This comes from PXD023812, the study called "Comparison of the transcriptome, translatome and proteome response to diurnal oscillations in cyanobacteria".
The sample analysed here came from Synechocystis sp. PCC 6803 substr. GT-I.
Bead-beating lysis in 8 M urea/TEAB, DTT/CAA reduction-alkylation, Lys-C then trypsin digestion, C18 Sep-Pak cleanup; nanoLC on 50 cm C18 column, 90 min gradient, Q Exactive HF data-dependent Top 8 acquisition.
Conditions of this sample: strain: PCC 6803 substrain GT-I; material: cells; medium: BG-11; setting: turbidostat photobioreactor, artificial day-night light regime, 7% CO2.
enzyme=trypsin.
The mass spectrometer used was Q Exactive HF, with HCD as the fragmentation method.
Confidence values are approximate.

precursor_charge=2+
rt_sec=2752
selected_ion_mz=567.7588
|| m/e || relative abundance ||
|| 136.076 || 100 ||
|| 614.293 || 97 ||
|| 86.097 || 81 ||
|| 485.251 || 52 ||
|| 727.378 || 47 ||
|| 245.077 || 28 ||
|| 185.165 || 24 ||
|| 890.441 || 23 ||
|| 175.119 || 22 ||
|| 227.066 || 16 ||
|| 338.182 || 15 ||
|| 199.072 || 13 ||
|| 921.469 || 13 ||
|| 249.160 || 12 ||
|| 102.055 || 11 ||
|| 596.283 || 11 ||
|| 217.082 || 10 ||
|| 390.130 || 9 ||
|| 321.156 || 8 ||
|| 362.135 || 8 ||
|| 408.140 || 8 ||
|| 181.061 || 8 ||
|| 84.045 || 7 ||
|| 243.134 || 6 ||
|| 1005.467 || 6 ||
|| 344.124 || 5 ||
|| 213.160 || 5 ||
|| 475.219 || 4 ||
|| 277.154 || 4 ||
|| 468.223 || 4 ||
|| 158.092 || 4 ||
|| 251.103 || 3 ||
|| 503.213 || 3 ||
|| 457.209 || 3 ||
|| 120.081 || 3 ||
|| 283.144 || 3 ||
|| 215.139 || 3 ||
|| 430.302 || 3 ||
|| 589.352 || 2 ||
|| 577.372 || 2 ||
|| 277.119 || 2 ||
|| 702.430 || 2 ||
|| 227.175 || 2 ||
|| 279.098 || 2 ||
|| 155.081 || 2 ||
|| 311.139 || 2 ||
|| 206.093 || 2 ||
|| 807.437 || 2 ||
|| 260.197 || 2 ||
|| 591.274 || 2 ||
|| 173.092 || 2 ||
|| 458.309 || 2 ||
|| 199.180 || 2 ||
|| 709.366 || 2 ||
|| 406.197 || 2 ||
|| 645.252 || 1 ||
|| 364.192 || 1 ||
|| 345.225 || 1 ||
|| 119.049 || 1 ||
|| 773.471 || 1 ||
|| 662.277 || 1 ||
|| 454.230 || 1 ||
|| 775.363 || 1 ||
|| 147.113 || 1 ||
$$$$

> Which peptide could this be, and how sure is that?
EDYLEFYR (high, 99%)

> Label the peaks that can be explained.
175.119 [y1], 338.182 [y2], 485.251 [y3], 614.293 [y4], 727.378 [y5], 364.192 [y5 2+], 890.441 [y6], 1005.467 [y7], 245.077 [b2], 408.140 [b3], 158.092 [y1-NH3], 321.156 [y2-NH3], 468.223 [y3-NH3], 596.283 [y4-H2O], 709.366 [y5-H2O], 227.066 [b2-H2O], 390.130 [b3-H2O], 503.213 [b4-H2O], 102.055 [a1], 217.082 [a2], 215.139 [LE-CO internal], 243.134 [LE internal], 249.160 [YL-CO internal], 251.103 [DY-CO internal], 277.119 [EF internal], 277.154 [YL internal], 279.098 [DY internal], 283.144 [FY-CO internal], 311.139 [FY internal], 406.197 [YLE internal], 84.045 [Imm-E-H2O], 86.097 [Imm-L/I], 120.081 [Imm-F], 136.076 [Imm-Y]

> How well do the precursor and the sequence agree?
Error in ppm: +0.1 (calculated m/z 567.7587).

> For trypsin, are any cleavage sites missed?
The peptide contains none.

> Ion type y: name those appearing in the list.
y1, y2, y3, y4, y5, y6 and y7.